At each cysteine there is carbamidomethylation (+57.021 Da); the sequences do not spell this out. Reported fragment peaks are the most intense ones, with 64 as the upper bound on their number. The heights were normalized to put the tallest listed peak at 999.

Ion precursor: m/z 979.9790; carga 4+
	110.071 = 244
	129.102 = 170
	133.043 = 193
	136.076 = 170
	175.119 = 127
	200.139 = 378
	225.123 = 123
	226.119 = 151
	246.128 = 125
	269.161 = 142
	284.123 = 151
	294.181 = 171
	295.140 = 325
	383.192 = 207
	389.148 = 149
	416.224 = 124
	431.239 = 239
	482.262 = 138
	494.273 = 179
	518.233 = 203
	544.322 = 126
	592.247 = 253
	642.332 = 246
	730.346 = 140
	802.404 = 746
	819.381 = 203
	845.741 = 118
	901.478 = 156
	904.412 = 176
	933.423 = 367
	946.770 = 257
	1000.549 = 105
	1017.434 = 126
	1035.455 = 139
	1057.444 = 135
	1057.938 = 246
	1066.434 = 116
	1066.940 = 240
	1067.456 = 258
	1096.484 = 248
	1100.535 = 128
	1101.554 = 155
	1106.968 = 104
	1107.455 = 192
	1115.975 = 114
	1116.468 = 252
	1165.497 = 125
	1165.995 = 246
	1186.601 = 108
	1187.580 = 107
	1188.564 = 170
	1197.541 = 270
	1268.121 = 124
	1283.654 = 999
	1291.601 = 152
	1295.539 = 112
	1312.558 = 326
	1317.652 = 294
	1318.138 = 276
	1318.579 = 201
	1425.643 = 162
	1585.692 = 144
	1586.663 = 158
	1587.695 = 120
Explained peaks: y13 = 1283.65, y8 = 802.40, b25^2 = 1317.65, y13^2 = 642.33, imm H = 110.07, internal EGVP = 383.19, b11^2 = 518.23, imm Y = 136.08, y9 = 901.48, internal GEP = 284.12, internal PGA = 226.12, b15^2 = 730.35, b11 = 1035.46, internal PGEVV = 482.26, b32^3 = 1100.54, y1 = 175.12, b11-H2O = 1017.43, b24^2 = 1268.12, b24^3 = 845.74, y12 = 1186.60, y10 = 1000.55
ID: RGGSPGAEHGEPDVLKDELQLYEGVPGEVVPSGESGLR (very likely)
Precursor error: -9.4 ppm | Intensity explained: 37% | Bonds covered: 10 of 37 | Species: Bos taurus | Neutral mass: 3915.887 Da

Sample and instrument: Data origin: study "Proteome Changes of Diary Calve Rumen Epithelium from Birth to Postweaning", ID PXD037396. Sample origin: Bos taurus. Rumen epithelium ground in liquid nitrogen, lysed in urea buffer, reduced, alkylated, acetone precipitated, trypsin digested and C18 desalted. Label-free nanoLC-MS/MS on a C18 column with a Q Exactive HF, data-dependent top-40 HCD. Experimental condition: strain: Holstein; material: rumen epithelium. Proteins were proteolysed with trypsin. These are HCD spectra acquired on Q Exactive HF.